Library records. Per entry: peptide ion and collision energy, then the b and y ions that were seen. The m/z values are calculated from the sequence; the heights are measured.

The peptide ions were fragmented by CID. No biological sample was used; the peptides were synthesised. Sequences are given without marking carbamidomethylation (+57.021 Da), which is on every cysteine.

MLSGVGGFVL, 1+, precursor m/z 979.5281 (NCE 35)
    488.254; 7 <b5>
    492.282; 1 <y5>
    545.275; 4 <b6>
    591.350; 3 <y6>
    602.297; 5 <b7>
    648.372; 7 <y7>
    735.404; 2 <y8>
    749.365; 40 <b8>
    848.488; 100 <y9>

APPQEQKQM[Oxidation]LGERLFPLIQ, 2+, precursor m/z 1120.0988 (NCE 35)
    470.297; 16 <y4>
    523.251; 3 <b5>
    617.366; 4 <y5>
    651.310; 3 <b6>
    779.405; 4 <b7>
    811.920; 2 <b14 2+>
    858.977; 1 <y14 2+>
    885.454; 23 <b15 2+>
    886.551; 13 <y7>
    907.463; 3 <b8>
    923.498; 1 <y15 2+>
    933.980; 2 <b16 2+>
    990.522; 23 <b17 2+>
    1015.594; 50 <y8>
    1036.054; 29 <y17 2+>
    1047.064; 100 <b18 2+>
    1054.499; 2 <b9>
    1072.615; 15 <y9>
    1084.580; 15 <y18 2+>
    1167.583; 6 <b10>
    1185.699; 5 <y10>
    1224.604; 1 <b11>
    1332.734; 4 <y11>
    1353.647; 4 <b12>
    1460.793; 6 <y12>
    1509.748; 2 <b13>
    1588.888; 3 <y13>
    1622.832; 5 <b14>
    1716.947; 3 <y14>
    1769.900; 21 <b15>
    1974.048; 3 <y16>

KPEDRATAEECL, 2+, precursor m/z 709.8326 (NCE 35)
    226.155; 6 <b2>
    292.133; 18 <y2>
    355.198; 6 <b3>
    421.175; 6 <y3>
    435.227; 3 <b8 2+>
    470.225; 15 <b4>
    499.749; 11 <b9 2+>
    550.218; 4 <y4>
    564.270; 31 <b10 2+>
    597.259; 1 <y10 2+>
    621.255; 11 <y5>
    626.326; 10 <b5>
    644.285; 100 <b11 2+>
    645.785; 38 <y11 2+>
    697.363; 6 <b6>
    722.303; 2 <y6>
    793.340; 2 <y7>
    798.410; 10 <b7>
    869.448; 16 <b8>
    949.441; 33 <y8>
    998.490; 31 <b9>
    1064.468; 25 <y9>
    1127.533; 29 <b10>
    1193.510; 25 <y10>
    1290.563; 42 <y11>

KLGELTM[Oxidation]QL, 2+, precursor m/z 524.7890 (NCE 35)
    242.186; 30 <b2>
    260.160; 19 <y2>
    299.208; 3 <b3>
    395.212; 12 <b7 2+>
    407.196; 23 <y3>
    428.250; 37 <b4>
    459.242; 100 <b8 2+>
    508.244; 38 <y4>
    541.334; 51 <b5>
    621.328; 25 <y5>
    642.382; 34 <b6>
    750.370; 3 <y6>
    789.417; 64 <b7>
    807.392; 13 <y7>
    917.476; 28 <b8>
    920.476; 1 <y8>

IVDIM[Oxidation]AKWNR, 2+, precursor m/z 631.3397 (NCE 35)
    213.160; 11 <b2>
    289.162; 11 <y2>
    328.187; 26 <b3>
    411.208; 11 <y6 2+>
    441.271; 11 <b4>
    467.750; 53 <y7 2+>
    475.241; 63 <y3>
    525.263; 100 <y8 2+>
    574.798; 42 <y9 2+>
    588.306; 11 <b5>
    603.336; 42 <y4>
    659.343; 11 <b6>
    674.373; 47 <y5>
    787.438; 5 <b7>
    821.409; 42 <y6>
    934.493; 11 <y7>
    973.518; 5 <b8>
    1049.520; 42 <y8>
    1087.560; 16 <b9>

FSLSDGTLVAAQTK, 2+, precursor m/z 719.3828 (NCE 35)
    376.219; 12 <y3>
    447.256; 50 <y4>
    518.293; 100 <y5>
    550.251; 25 <b5>
    602.333; 38 <y12 2+>
    607.272; 25 <b6>
    617.362; 62 <y6>
    708.320; 25 <b7>
    730.446; 38 <y7>
    821.404; 25 <b8>
    831.493; 25 <y8>
    888.515; 62 <y9>
    920.472; 38 <b9>
    991.509; 25 <b10>
    1003.542; 38 <y10>
    1062.547; 25 <b11>
    1090.574; 50 <y11>
    1190.605; 12 <b12>
    1203.658; 12 <y12>

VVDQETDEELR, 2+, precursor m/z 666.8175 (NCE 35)
    199.144; 21 <b2>
    288.203; 24 <y2>
    314.171; 21 <b3>
    331.161; 10 <y5 2+>
    381.685; 10 <y6 2+>
    417.246; 24 <y3>
    510.236; 28 <y8 2+>
    546.288; 24 <y4>
    567.749; 79 <y9 2+>
    571.272; 52 <b5>
    617.283; 21 <y10 2+>
    661.315; 24 <y5>
    762.363; 100 <y6>
    787.347; 17 <b7>
    891.405; 59 <y7>
    916.389; 14 <b8>
    1019.464; 34 <y8>
    1045.432; 21 <b9>
    1134.491; 90 <y9>
    1158.516; 17 <b10>

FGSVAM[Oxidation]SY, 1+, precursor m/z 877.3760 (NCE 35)
    269.113; 3 <y2>
    292.129; 1 <b3>
    391.198; 3 <b4>
    416.149; 73 <y3>
    462.235; 22 <b5>
    487.186; 75 <y4>
    586.254; 30 <y5>
    609.270; 76 <b6>
    673.286; 33 <y6>
    696.302; 100 <b7>
    730.308; 6 <y7>

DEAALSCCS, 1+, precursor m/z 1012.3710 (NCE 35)
    316.114; 6 <b3>
    387.151; 8 <b4>
    426.111; 35 <y3>
    500.235; 16 <b5>
    513.143; 58 <y4>
    587.267; 21 <b6>
    626.227; 51 <y5>
    697.264; 55 <y6>
    747.298; 48 <b7>
    768.302; 50 <y7>
    897.344; 12 <y8>
    907.328; 100 <b8>

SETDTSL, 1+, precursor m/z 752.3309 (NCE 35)
    217.082; 3 <b2>
    318.130; 14 <b3>
    320.182; 6 <y3>
    433.157; 21 <b4>
    435.209; 5 <y4>
    534.204; 98 <b5>
    536.256; 30 <y5>
    621.236; 100 <b6>

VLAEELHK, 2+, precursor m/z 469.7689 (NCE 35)
    147.113; 3 <y1>
    213.160; 25 <b2>
    284.197; 6 <b3>
    363.693; 17 <y6 2+>
    397.256; 6 <y3>
    413.239; 4 <b4>
    420.235; 57 <y7 2+>
    526.298; 5 <y4>
    542.282; 3 <b5>
    655.366; 14 <b6>
    726.378; 100 <y6>
    792.425; 7 <b7>
    839.462; 6 <y7>

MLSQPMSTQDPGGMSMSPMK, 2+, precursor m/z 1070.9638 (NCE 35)
    375.206; 5 <y3>
    460.222; 7 <b4>
    462.238; 8 <y4>
    557.275; 3 <b5>
    593.279; 3 <y5>
    680.311; 12 <y6>
    688.316; 6 <b6>
    727.310; 2 <y14 2+>
    775.348; 4 <b7>
    811.351; 4 <y7>
    841.356; 68 <y16 2+>
    868.373; 3 <y8>
    876.395; 5 <b8>
    905.386; 11 <y17 2+>
    925.394; 3 <y9>
    948.902; 19 <y18 2+>
    1004.454; 11 <b9>
    1005.444; 8 <y19 2+>
    1022.447; 100 <y10>
    1119.481; 40 <b10>
    1137.474; 27 <y11>
    1265.532; 11 <y12>
    1273.555; 2 <b12>
    1330.577; 2 <b13>
    1366.580; 16 <y13>
    1453.612; 23 <y14>
    1461.617; 6 <b14>
    1548.649; 1 <b15>
    1584.652; 3 <y15>
    1679.690; 5 <b16>
    1681.705; 50 <y16>
    1766.722; 5 <b17>

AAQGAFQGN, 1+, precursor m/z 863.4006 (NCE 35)
    271.140; 3 <b3>
    328.162; 1 <b4>
    399.199; 13 <b5>
    465.209; 28 <y4>
    536.246; 9 <y5>
    546.267; 53 <b6>
    593.268; 25 <y6>
    674.326; 73 <b7>
    721.326; 71 <y7>
    731.347; 100 <b8>
    792.363; 12 <y8>

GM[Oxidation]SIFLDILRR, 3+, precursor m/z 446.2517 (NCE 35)
    175.119; 1 <y1>
    205.064; 15 <b2>
    279.198; 10 <y4 2+>
    292.096; 4 <b3>
    336.711; 2 <y5 2+>
    393.253; 6 <y6 2+>
    405.180; 2 <b4>
    466.787; 30 <y7 2+>
    523.329; 25 <y8 2+>
    557.388; 16 <y4>
    566.846; 100 <y9 2+>